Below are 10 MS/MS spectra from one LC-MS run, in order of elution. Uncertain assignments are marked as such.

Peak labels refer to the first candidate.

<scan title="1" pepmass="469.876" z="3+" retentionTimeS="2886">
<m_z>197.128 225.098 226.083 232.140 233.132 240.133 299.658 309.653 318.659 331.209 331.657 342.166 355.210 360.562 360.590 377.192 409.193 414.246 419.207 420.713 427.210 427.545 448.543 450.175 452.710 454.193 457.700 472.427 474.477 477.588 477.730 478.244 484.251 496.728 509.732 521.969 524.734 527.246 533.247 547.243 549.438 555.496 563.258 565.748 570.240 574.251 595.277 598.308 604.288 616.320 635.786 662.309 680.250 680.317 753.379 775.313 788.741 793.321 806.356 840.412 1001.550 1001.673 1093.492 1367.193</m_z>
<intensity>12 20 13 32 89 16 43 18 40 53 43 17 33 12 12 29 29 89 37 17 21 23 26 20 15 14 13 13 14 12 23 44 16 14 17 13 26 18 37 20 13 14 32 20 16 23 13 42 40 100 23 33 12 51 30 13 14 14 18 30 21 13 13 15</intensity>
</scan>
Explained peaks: y2 = 232.140; y3 = 331.209; y5 = 680.317; y6^2+ = 409.193; y7^2+ = 452.710; y8^2+ = 509.732; y9^2+ = 574.251; b2-CH4SO = 197.128; b5-CH4SO = 527.246; a2 = 233.132; precursor-CH4SO^3+ = 448.543
Putative IDs:
- M(ox)LENSHW(diox)MVGR 0.60
- M(ox)LENSHWM(diox)VGR 0.30
Too few site-determining ions to place the modification firmly.

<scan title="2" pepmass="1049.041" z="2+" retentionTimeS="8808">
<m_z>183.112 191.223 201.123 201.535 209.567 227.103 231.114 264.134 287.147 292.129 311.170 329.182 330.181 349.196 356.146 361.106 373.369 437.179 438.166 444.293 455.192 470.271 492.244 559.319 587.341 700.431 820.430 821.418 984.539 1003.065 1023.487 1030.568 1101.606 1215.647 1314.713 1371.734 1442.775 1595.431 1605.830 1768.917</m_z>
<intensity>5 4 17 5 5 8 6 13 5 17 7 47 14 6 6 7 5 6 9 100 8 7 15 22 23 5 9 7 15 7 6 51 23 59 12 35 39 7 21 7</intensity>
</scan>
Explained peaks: y4 = 444.293; y5 = 559.319; y7 = 820.430; y9 = 1030.568; y10 = 1101.606; y11 = 1215.647; y12 = 1314.713; y13 = 1371.734; y14 = 1442.775; y15 = 1605.830; b2 = 201.123; b3 = 329.182; b4 = 492.244; b2-H2O = 183.112; b3-H2O = 311.170; QY-CO internal = 264.134; QY internal = 292.129; QYY internal = 455.192
Putative IDs:
- SIQYYAGVNAPINFN(deam)GLVR 0.99
Share of listed intensity explained: 74%

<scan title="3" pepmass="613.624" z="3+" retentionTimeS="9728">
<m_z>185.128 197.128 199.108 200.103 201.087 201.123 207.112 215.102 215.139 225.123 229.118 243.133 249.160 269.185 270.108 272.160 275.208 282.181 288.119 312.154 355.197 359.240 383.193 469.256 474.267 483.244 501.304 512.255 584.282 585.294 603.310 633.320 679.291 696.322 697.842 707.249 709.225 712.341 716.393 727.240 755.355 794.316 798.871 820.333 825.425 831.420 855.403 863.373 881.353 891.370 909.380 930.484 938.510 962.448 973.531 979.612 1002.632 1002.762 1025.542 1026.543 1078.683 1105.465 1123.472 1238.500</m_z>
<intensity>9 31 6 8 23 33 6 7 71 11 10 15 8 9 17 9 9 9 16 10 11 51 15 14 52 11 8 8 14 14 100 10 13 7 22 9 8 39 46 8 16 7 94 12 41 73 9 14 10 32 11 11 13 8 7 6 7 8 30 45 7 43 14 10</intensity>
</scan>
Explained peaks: y3 = 359.240; y4 = 474.267; y5 = 603.310; y6 = 716.393; y7 = 831.420; y8 = 930.484; y11^2+ = 633.320; y12^2+ = 697.842; y13^2+ = 755.355; y14^2+ = 798.871; b2 = 243.133; b8 = 909.380; b10 = 1123.472; y5-H2O = 585.294; b2-H2O = 225.123; b3-H2O = 312.154; b6-H2O = 707.249; b7-H2O = 820.333; b8-H2O = 891.370; b10-H2O = 1105.465; a2 = 215.139; LA internal = 185.128; LS internal = 201.123; VD internal = 215.102; DI internal = 229.118
Putative IDs:
- ELSDEELAVDIEDAIR plus a sodium ion in place of a proton (+21.982 Da), site not determined 0.90

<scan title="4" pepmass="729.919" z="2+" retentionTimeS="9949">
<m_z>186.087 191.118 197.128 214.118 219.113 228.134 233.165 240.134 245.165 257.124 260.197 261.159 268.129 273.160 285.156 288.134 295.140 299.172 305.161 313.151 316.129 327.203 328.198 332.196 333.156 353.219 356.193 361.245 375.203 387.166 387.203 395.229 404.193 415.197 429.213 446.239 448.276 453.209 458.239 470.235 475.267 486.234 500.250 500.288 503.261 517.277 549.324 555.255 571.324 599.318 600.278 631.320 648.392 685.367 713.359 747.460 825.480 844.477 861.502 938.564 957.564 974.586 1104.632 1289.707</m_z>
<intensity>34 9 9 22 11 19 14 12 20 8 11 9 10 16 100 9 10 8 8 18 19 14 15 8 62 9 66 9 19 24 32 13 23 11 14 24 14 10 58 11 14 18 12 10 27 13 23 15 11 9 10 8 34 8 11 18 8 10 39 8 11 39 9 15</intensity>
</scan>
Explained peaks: no ion series assigned
Putative IDs: no reliable match

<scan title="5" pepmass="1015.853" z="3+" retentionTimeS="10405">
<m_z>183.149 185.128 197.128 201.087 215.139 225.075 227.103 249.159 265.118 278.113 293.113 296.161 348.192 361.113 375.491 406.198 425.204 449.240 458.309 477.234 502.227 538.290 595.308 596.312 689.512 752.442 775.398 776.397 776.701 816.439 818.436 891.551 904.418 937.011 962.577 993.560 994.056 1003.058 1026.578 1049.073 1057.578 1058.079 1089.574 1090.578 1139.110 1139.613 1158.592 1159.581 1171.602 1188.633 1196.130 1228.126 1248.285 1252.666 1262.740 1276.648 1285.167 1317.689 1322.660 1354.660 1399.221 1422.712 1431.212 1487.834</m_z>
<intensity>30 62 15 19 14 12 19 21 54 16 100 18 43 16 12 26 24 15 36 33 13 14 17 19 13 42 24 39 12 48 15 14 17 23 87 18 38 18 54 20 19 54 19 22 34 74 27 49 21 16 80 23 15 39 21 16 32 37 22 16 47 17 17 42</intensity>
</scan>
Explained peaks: y4 = 458.309; y7 = 816.439; y9 = 1026.578; y19^2+ = 1171.602; y21^2+ = 1285.167; y23^2+ = 1431.212; b2 = 185.128; b3 = 348.192; b4 = 477.234; y7-CH4SO = 752.442; y9-CH4SO = 962.577; y13-CH4SO = 1487.834; y21-NH3^2+ = 1276.648; y23-CH4SO^2+ = 1399.221; y23-NH3^2+ = 1422.712; a4 = 449.240; IYE internal = 406.198
Putative IDs:
- AIYELNYELNN(deam)RPEWLPIPM(ox)NGILR 0.35
- AIYELN(deam)YELNNRPEWLPIPM(ox)NGILR 0.25
- AIYELNYELN(deam)NRPEWLPIPM(ox)NGILR 0.10
- something else 0.30
Too few site-determining ions to place the modification firmly.

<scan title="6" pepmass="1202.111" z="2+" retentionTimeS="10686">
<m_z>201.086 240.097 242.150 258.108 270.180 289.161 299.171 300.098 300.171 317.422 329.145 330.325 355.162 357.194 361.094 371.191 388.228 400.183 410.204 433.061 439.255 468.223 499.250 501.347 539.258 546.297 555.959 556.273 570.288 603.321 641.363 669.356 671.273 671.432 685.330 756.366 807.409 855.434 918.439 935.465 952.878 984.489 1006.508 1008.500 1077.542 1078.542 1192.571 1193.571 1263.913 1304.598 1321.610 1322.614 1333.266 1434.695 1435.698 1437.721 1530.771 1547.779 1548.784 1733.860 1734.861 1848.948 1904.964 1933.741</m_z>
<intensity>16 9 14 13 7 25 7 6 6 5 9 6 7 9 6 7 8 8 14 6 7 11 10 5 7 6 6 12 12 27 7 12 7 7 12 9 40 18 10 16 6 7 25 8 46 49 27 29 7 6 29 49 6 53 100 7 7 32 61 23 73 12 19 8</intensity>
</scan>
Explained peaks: y3 = 289.161; y4 = 388.228; y6 = 546.297; y7 = 603.321; y9 = 807.409; y10 = 935.465; y11 = 1006.508; y12 = 1077.542; y13 = 1192.571; y14 = 1321.610; y15 = 1434.695; y16 = 1547.779; y17 = 1733.860; b3 = 242.150; b4 = 371.191; b5 = 499.250; b6 = 556.273; b7 = 669.356; b8 = 855.434; y10-NH3 = 918.439; a7 = 641.363; AE internal = 201.086; EQ-H2O internal = 240.097; EQ internal = 258.108; QGL internal = 299.171; LW internal = 300.171; AEQ internal = 329.145; GLW internal = 357.194; AAEQ internal = 400.183; y12 M+1 = 1078.542; y13 M+1 = 1193.571; y14 M+1 = 1322.614; y15 M+1 = 1435.698; y16 M+1 = 1548.784; y17 M+1 = 1734.861
Putative IDs:
- VAAEQGLWILEDAAQGFGGTVGGR via the M+1 peak 0.99
Share of listed intensity explained: 79%

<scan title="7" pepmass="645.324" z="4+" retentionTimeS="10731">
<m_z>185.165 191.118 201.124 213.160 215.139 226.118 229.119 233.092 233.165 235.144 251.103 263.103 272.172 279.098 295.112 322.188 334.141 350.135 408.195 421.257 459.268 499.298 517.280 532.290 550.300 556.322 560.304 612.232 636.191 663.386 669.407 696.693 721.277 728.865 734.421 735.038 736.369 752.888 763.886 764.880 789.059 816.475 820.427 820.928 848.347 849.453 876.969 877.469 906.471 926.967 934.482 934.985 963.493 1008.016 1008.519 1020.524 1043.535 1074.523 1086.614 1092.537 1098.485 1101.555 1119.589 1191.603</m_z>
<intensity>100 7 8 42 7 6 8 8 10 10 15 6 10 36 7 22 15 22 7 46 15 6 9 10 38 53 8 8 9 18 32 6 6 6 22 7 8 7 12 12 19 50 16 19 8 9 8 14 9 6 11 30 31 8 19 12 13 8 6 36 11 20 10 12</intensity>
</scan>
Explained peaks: y2 = 322.188; y3 = 421.257; y4 = 550.300; y5 = 663.386; y6 = 734.421; y7 = 849.453; y8 = 906.471; y9 = 963.493; y10 = 1092.537; y11 = 1191.603; y14^2+ = 752.888; y19^3+ = 696.693; y20^3+ = 735.038; b2 = 213.160; b7 = 848.347; b9 = 1074.523; y4-H2O = 532.290; y17-NH3^2+ = 926.967; a2 = 185.165; VE-CO internal = 201.124; VE internal = 229.119; YD-CO internal = 251.103; YD internal = 279.098; DAF internal = 334.141; YDA internal = 350.135
Putative IDs:
- IVYDAFDIIANKVEGGDALEVFR and an aluminium ion in place of three protons (+23.958 Da), position not fixed by the fragments 0.90

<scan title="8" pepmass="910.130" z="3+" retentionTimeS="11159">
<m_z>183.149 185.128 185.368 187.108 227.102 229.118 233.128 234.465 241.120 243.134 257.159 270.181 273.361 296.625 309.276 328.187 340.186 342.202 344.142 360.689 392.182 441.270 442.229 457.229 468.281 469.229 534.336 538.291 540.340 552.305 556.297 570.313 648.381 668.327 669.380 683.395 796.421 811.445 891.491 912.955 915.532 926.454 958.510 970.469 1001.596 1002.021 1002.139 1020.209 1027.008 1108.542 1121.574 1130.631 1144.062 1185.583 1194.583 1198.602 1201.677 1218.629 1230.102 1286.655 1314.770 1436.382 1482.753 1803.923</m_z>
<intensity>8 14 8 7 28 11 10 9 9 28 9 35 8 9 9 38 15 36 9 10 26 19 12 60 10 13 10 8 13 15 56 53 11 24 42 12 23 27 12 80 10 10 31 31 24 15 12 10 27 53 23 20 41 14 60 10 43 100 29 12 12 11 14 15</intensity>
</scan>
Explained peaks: y4 = 534.336; y5 = 648.381; y6 = 811.445; y7 = 958.510; y8 = 1121.574; y9 = 1218.629; y17^2+ = 970.469; y18^2+ = 1027.008; y19^2+ = 1108.542; y20^2+ = 1144.062; y21^2+ = 1194.583; y22^2+ = 1230.102; y23^2+ = 1286.655; b3 = 270.181; b9 = 926.454; y2-NH3 = 257.159; y21-H2O^2+ = 1185.583
Putative IDs:
- GVLATAYLDGVAAGTQPYFYNLFVR with a sodium ion in place of a proton (+21.982 Da) (unlocalised) 0.90

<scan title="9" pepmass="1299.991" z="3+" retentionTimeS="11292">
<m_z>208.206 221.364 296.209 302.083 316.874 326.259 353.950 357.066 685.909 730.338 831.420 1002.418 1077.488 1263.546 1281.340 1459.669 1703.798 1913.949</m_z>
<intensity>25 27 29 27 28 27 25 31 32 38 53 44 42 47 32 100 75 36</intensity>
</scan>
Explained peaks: y7 = 831.420; y9 = 1077.488; y11 = 1263.546; y13 = 1459.669; y13^2+ = 730.338; y15 = 1703.798; y17 = 1913.949
Putative IDs:
- LASGAIEVVVSSIQIESNADPLPFPVADDMPTSEELR via the M+1 peak 0.60
- something else 0.40

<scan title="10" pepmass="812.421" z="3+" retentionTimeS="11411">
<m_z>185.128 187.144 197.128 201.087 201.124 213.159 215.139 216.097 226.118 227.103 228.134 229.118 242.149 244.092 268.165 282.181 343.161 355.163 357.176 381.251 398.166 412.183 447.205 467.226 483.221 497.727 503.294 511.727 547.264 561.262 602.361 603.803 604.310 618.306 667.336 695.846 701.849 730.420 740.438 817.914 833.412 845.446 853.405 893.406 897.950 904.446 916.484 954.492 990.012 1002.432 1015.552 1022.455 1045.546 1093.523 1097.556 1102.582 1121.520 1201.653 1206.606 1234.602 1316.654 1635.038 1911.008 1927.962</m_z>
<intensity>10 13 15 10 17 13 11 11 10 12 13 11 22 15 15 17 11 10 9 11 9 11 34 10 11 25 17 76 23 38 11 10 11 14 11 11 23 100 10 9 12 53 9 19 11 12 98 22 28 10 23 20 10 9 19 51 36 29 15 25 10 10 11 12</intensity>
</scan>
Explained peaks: y4 = 503.294; y5 = 602.361; y7 = 730.420; y8 = 845.446; y9 = 916.484; y10 = 1015.552; y11 = 1102.582; y12 = 1201.653; y17^2+ = 897.950; y18^2+ = 954.492; y19^2+ = 990.012; y21^2+ = 1097.556; b3 = 242.149; b8 = 740.438; b9 = 893.406; b10 = 1022.455; b11 = 1121.520; b12 = 1234.602; b13-NH3 = 1316.654; a11 = 1093.523; a12 = 1206.606; AL internal = 185.128; LS internal = 201.124; LV internal = 213.159; SQ internal = 216.097; VQ internal = 228.134; EV internal = 229.118; ADG internal = 244.092; VADG internal = 343.161
Putative IDs:
- GALSQALVDEVIVSVADGAVTVQR, carrying a calcium ion in place of two protons (+37.947 Da) at an undetermined site 0.90

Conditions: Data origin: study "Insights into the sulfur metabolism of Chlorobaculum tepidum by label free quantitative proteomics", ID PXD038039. The biological source of the sample is Chlorobaculum tepidum TLS. Lysis in S-TRAP buffer, TCEP/IAA, S-TRAP digestion, C18 desalting; nanoLC (C18, 45 min gradient for globules, 180 min for cells) on Orbitrap Fusion Lumos, DDA, HCD. Sample conditions: material: whole cell lysate; time: 20 hours post incubation. The peptides result from digestion with trypsin. Fragmented by HCD.